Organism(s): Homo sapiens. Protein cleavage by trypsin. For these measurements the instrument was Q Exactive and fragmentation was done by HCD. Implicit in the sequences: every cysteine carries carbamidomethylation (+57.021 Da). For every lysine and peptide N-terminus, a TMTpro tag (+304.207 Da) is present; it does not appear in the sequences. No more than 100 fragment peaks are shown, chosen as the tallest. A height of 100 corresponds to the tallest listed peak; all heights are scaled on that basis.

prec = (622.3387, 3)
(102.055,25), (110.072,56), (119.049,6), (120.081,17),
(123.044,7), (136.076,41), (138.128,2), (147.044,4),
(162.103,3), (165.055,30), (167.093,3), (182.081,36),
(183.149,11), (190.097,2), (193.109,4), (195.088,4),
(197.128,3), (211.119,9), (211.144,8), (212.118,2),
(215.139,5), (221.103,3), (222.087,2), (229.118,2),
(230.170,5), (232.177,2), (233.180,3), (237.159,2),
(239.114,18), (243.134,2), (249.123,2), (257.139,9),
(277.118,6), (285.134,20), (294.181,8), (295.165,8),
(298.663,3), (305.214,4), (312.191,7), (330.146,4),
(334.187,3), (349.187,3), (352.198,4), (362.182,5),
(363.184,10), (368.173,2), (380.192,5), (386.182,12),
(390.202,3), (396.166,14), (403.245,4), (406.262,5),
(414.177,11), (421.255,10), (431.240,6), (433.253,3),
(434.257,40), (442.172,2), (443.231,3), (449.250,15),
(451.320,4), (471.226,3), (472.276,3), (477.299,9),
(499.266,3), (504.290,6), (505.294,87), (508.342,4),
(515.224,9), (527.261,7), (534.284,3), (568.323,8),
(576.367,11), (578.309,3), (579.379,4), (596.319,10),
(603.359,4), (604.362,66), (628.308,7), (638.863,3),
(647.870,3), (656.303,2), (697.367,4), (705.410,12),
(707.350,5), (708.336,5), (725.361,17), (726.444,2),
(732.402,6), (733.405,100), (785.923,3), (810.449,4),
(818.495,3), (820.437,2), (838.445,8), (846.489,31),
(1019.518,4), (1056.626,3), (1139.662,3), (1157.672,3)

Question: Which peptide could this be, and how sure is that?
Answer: EAVELPLTHFELY
Probability: 0.99
Other candidates: n/a

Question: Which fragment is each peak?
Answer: 733.405 = b4 | 505.294 = b2 | 604.362 = b3 | 110.072 = imm. H | 136.076 = imm. Y | 434.257 = b1 | 182.081 = y1 | 846.489 = b5 | 102.055 = imm. E | 285.134 = internal HF | 239.114 = internal TH | 725.361 = internal PLTHFE | 120.081 = imm. F | 449.250 = internal PLTH | 396.166 = internal HFE-H2O | 705.410 = a4 | 386.182 = internal THF | 414.177 = internal HFE | 183.149 = internal LP-CO | 576.367 = a3 | 596.319 = internal PLTHF | 515.224 = internal THFE | 477.299 = a2 | 257.139 = internal HF-CO | 211.119 = internal TH-CO | 294.181 = internal PLT-H2O | 211.144 = internal LP | 295.165 = y2 | 312.191 = internal PLT | 527.261 = internal HFEL | 277.118 = internal FE | 215.139 = internal LT | 406.262 = a1 | 708.336 = y5 | 1019.518 = y8 | 305.214 = whole tag | 352.198 = internal LTH | 1056.626 = b7 | 1139.662 = b8-H2O | 818.495 = a5 | 221.103 = internal TH-H2O | 499.266 = internal LTHF | 1157.672 = b8 | 197.128 = internal LT-H2O | 334.187 = internal LTH-H2O | 390.202 = internal FEL | 638.863 = b9-H2O++ | 785.923 = b11++ | 647.870 = b9++ | 229.118 = internal VE | 243.134 = internal EL | 249.123 = internal FE-CO | 368.173 = internal THF-H2O

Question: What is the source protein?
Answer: 26S proteasome regulatory subunit 6B (PSMC4, P43686), residues 179 to 191.

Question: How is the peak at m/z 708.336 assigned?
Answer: m/z 708.336 is y5: the last 5 residues (HFELY), charge 1+.

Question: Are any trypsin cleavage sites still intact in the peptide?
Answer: None.